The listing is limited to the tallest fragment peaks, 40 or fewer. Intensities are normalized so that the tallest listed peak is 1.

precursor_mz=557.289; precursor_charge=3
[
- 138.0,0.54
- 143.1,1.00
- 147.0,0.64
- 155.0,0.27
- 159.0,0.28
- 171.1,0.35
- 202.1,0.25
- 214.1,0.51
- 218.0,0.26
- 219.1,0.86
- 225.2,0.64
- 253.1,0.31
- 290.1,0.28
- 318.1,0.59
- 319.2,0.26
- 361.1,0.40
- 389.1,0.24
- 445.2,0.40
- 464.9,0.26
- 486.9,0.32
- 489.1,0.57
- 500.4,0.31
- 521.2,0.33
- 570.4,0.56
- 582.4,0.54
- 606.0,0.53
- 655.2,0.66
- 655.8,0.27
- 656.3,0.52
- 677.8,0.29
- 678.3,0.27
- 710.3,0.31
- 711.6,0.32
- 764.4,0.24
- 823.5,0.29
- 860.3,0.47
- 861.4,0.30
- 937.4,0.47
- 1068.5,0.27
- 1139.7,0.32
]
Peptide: AAAM(+15.99)VAAMNLQHNLAK (confidence 99%)
Chemical formula: C70H120N22O21S2 | Explained intensity: 45% | Bond coverage: 13 of 15 | Order taken from the database: N13-L14
Peak annotations: 143.1: b2; 147.0: y1; 214.1: b3; 218.0: y2; 361.1: b4; 445.2: y4; 570.4: y10^2; 582.4: y5; 606.0: y11^2; 655.2: y12^2; 710.3: y6; 764.4: y14^2; 823.5: y7; 937.4: y8; 1068.5: y9; 1139.7: y10

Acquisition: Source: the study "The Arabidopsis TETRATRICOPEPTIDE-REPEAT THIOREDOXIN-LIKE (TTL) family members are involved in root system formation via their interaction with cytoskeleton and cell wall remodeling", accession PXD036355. Material from Arabidopsis thaliana was analysed. Experimental condition: material: seedlings (2-week-old); extract: anti-GFP immunoprecipitate. Proteins were cut into peptides with trypsin. Recorded on Orbitrap Fusion. MS2 resolution: low (0.5 m/z tolerance).